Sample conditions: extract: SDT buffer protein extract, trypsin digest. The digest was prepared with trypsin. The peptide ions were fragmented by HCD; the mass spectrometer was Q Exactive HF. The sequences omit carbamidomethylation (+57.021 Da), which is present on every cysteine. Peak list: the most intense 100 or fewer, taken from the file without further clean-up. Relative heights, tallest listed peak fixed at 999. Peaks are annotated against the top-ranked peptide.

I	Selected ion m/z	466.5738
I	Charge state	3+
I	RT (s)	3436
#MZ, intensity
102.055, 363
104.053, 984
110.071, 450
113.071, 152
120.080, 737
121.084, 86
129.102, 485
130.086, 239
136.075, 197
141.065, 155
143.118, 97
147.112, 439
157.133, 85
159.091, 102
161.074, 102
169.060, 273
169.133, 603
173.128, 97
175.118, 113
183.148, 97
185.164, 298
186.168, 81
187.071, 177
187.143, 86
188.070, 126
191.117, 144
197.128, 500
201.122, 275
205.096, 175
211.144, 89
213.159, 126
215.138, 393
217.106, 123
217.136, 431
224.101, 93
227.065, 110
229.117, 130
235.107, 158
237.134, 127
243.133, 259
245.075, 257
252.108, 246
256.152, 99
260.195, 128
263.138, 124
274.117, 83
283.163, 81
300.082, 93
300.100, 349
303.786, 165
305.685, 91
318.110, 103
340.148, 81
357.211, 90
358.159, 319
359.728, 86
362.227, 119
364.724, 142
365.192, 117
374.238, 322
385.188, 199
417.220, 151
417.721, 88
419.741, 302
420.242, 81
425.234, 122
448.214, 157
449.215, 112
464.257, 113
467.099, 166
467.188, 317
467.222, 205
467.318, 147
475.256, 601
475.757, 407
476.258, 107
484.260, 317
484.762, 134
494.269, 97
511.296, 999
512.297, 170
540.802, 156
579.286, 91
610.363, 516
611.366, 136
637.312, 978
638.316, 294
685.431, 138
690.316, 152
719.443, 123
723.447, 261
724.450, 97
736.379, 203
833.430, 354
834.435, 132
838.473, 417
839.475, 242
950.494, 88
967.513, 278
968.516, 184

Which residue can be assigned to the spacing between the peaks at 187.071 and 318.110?
It works out to 131.039, which fits methionine (M) (residue mass 131.040).

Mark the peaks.
| m/z | ion |
|---|---|
| 102.055 | a1 |
| 104.053 | immonium M |
| 110.071 | immonium H |
| 129.102 | y1-18 |
| 130.086 | y1-17 |
| 147.112 | y1 |
| 169.060 | b2-18 |
| 187.071 | b2 |
| 256.152 | y4^2 |
| 260.195 | y2 |
| 300.100 | b3-18 |
| 305.685 | y5^2 |
| 318.110 | b3 |
| 340.148 | internal IED-18 |
| 357.211 | y3-17 |
| 358.159 | internal IED |
| 362.227 | y6^2 |
| 365.192 | internal HNL |
| 374.238 | y3 |
| 419.741 | y7^2 |
| 420.242 | y7^2 13C |
| 464.257 | internal LVHN |
| 475.256 | y8-18^2 |
| 475.757 | y8-18^2 13C |
| 476.258 | y8-18^2 13C2 |
| 484.260 | y8^2 |
| 484.762 | y8^2 13C |
| 494.269 | y4-17 |
| 511.296 | y4 |
| 512.297 | y4 13C |
| 540.802 | y9^2 |
| 610.363 | y5 |
| 611.366 | y5 13C |
| 723.447 | y6 |
| 724.450 | y6 13C |
| 838.473 | y7 |
| 839.475 | y7 13C |
| 950.494 | y8-17 |
| 967.513 | y8 |
| 968.516 | y8 13C |

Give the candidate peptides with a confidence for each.
- EGMIEDLVHNLK (prob. 99%)